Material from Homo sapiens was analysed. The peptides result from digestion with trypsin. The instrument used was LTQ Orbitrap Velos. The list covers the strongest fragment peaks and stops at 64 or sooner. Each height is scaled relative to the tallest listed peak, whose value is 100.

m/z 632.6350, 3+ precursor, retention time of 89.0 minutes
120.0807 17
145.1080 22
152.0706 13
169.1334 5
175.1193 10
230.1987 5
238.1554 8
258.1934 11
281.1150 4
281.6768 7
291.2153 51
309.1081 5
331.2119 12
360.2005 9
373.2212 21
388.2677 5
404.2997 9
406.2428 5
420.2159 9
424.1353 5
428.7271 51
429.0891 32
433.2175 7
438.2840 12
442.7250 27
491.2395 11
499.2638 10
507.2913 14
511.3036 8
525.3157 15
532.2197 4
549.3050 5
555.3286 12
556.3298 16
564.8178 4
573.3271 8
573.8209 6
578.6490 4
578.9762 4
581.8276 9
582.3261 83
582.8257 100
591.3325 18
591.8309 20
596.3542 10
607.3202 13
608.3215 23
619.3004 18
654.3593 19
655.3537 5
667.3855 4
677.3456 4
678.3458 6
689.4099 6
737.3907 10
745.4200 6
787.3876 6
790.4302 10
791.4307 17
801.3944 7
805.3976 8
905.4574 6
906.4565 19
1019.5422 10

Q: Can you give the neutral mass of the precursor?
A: Take the m/z, subtract 1.00728, multiply what remains by 3, and you get 1894.883 Da.

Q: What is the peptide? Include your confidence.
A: (+144.10)-GSAMQVS(+79.97)PLM(+15.99)FTDK(+144.10) [99%]

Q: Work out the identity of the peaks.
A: y1+ at 291.22 | tag ion at 145.11 | y4+ at 654.36 | b5+ at 619.30 | immonium F at 120.08 | y3+ at 507.29 | b4+ at 491.24 | b3+ at 360.20 | y5+ at 801.39 | b7-H3PO4+ at 787.39 | y2+ at 406.24

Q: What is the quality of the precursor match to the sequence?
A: By calculation the m/z is 632.6344, which means an error of +1.0 ppm.

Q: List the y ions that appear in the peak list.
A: y1, y2, y3, y4 and y5.

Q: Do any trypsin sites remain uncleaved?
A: No.

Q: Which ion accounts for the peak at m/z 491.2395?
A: What appears at m/z 491.2395 is b4+, namely the first 4 residues (GSAM), charge 1+.